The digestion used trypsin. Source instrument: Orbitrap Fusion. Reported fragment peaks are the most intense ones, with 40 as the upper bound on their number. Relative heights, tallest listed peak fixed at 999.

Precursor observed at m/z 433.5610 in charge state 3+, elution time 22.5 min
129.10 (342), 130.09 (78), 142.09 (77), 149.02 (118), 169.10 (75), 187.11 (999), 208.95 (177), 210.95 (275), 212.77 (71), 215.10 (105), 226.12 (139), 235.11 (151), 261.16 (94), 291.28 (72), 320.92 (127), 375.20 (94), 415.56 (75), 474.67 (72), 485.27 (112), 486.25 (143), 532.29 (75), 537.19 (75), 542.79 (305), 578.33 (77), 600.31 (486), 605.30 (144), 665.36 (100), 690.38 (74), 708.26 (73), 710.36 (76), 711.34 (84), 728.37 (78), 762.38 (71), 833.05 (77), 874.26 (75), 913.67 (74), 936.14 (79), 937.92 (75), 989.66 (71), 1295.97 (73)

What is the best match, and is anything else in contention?
DVLDKQPQNNK
Assignment confidence: very high

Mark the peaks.
261.16	y2
375.20	y3
600.31	y5
728.37	y6
486.25	y8^2
542.79	y9^2
215.10	b2
129.10	y1-H2O
130.09	y1-NH3
711.34	y6-NH3
187.11	a2
226.12	internal QP
485.27	internal LDKQ

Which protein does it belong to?
Uncharacterized protein (CHLRE_17g717750v5, A8JIF2), residues 36 to 46.

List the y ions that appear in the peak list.
y2, y3, y5, y6, y8 and y9.